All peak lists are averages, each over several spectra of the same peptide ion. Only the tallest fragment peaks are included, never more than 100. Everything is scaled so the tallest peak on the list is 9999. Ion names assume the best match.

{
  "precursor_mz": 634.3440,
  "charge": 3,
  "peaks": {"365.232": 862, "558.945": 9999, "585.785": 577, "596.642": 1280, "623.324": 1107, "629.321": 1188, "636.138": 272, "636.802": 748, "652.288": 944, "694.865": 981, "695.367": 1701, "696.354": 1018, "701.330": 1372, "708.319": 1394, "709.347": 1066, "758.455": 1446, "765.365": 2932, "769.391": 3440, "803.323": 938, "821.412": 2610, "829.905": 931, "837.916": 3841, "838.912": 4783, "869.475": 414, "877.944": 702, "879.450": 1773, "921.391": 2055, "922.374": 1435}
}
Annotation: y13+++ = 558.945, y13++ = 837.916, y12++ = 769.391, b13++ = 821.412, b7 = 879.450, y11-NH3++ = 695.367, y14+++ = 596.642, b5 = 623.324, b10++ = 636.802, b14++ = 877.944
Suggested sequence: LLHMQQQHQQQQILK - 0.99
PTMs: none | Molecular formula: C82H137N27O23S | Intensity explained: 53% | Bond coverage: 8 of 14 | Order not fixed by the main ion series: M4-Q5, H8-Q10, Q11-I13

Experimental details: Sample from Zea mays. Note that fragmentation was by CID.